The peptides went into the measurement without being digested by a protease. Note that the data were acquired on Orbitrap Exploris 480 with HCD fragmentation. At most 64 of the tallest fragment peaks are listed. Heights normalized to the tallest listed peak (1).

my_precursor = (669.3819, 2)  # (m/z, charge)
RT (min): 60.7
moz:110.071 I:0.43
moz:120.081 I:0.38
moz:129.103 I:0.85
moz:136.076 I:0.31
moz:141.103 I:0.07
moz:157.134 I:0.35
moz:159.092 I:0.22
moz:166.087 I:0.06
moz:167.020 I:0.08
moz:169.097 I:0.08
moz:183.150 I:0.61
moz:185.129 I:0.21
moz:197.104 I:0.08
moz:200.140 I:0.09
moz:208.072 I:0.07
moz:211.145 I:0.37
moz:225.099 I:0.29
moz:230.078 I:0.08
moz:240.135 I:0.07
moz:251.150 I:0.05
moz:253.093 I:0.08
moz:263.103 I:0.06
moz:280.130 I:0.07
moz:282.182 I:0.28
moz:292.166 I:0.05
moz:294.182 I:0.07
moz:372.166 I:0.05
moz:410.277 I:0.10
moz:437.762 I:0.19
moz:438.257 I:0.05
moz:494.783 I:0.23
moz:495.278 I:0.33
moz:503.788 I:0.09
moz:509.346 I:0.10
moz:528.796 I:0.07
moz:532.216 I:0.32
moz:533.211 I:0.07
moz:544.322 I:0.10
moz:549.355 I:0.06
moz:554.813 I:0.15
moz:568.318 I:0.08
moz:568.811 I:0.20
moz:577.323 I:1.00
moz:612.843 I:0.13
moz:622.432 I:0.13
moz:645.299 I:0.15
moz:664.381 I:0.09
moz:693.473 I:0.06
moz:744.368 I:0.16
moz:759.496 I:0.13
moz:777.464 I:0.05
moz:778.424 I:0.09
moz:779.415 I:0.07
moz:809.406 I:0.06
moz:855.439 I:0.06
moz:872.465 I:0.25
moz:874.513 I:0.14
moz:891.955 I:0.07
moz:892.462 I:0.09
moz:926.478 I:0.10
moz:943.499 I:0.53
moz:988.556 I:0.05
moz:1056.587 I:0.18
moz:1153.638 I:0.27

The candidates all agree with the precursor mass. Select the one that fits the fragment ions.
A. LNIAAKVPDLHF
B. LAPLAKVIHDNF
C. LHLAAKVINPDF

B - LAPLAKVIHDNF.

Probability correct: 0.99
Fragment matches: 110.071 = H immonium; 120.081 = F immonium; 141.103 = AP-CO internal; 157.134 = a2; 166.087 = y1; 169.097 = AP internal; 183.150 = PL-CO internal; 185.129 = b2; 200.140 = AK internal; 211.145 = PL internal; 225.099 = HD-CO internal; 230.078 = DN internal; 251.150 = IH internal; 253.093 = HD internal; 263.103 = y2-NH3; 280.130 = y2; 282.182 = b3; 410.277 = PLAK internal; 509.346 = PLAKV internal; 528.796 = y9++; 532.216 = y4; 568.318 = y10-H2O++; 568.811 = y10-NH3++; 577.323 = y10++; 612.843 = y11++; 622.432 = PLAKVI internal; 645.299 = y5; 693.473 = b7; 744.368 = y6; 855.439 = y7-NH3; 872.465 = y7; 926.478 = y8-NH3; 943.499 = y8; 1056.587 = y9; 1153.638 = y10